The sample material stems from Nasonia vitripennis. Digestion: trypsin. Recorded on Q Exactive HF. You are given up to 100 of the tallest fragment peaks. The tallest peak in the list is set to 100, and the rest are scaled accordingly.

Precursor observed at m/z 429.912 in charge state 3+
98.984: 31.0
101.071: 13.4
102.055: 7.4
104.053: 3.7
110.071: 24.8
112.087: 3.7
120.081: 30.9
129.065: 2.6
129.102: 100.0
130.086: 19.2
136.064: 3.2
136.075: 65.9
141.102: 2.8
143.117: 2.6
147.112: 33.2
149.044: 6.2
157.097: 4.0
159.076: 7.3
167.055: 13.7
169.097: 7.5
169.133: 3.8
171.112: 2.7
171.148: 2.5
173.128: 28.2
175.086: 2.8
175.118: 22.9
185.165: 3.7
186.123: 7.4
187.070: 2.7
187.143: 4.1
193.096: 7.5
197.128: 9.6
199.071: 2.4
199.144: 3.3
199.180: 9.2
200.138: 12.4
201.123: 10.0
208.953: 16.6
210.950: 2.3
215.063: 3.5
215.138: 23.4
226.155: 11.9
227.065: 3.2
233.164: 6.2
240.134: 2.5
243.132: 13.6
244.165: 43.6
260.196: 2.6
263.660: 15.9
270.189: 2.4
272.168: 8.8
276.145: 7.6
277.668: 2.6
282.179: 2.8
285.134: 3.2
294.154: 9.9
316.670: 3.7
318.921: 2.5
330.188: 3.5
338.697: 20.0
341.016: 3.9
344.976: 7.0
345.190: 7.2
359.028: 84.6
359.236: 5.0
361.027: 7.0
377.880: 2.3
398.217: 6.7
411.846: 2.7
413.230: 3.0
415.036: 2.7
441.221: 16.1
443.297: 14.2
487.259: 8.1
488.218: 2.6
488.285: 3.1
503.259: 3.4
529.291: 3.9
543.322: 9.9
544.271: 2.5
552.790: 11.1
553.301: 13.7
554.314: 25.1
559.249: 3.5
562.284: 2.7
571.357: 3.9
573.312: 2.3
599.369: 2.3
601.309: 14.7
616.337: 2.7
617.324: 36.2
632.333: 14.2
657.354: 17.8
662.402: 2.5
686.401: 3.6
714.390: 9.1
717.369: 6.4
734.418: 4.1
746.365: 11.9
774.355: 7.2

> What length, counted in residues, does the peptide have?
11 residues in total.

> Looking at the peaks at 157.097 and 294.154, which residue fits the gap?
The spacing comes out at 137.057. That corresponds to histidine (H), residue mass 137.059.

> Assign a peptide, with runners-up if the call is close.
GVHFIYQAKPK (99%)

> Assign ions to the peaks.
immonium Q 101.071
immonium H 110.071
immonium F 120.081
a(2) 129.102
y(1)-NH3 130.086
immonium Y 136.075
y(1) 147.112
b(2) 157.097
y(2)-H2O 226.155
y(2) 244.165
b(3)-H2O 276.145
y(5)-NH3^2 277.668
b(3) 294.154
y(9)^3 377.880
HFI internal 398.217
a(4) 413.230
b(4) 441.221
y(4) 443.297
y(5) 571.357
b(6) 717.369
y(6) 734.418